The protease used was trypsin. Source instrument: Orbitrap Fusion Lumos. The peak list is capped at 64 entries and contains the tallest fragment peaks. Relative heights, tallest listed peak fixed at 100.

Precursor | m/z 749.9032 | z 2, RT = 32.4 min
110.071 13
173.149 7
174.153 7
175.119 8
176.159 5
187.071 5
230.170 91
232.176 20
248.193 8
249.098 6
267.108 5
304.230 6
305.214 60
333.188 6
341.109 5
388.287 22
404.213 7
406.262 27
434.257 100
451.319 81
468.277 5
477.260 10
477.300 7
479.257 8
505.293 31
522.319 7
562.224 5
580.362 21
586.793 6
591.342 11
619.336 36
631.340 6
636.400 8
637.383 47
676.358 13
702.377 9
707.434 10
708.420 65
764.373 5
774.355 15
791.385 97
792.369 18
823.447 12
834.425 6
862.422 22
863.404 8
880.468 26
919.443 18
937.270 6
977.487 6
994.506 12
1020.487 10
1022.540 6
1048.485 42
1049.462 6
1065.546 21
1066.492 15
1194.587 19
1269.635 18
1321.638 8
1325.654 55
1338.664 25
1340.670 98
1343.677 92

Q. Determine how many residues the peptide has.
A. Number of residues: 9.

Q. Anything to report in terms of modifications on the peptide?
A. Yes. On the peptide: a TMTpro tag on the N-terminus and a TMTpro tag on K9.

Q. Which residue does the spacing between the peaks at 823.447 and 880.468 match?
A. The spacing of 57.021 matches glycine (G), whose residue mass is 57.021.

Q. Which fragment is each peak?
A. DA internal 187.07, cleaved tag 305.21, a1 406.26, b1 434.26, y1 451.32, a2 477.30, b2 505.29, y2 580.36, a3 591.34, b3 619.34, y3 637.38, b4 676.36, y4 708.42, b5-NH3 774.36, b5 791.39, y5 823.45, a6 834.43, b6 862.42, y6 880.47, b7 919.44, y7-NH3 977.49, y7 994.51, a8 1020.49, b8 1048.49, y8 1065.55

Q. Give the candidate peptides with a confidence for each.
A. [TMTpro]-EANGDAGEK[TMTpro]
Estimated probability: 0.99

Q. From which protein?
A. Nucleolar RNA helicase 2 (Ddx21, Q9JIK5), residues 135 to 143.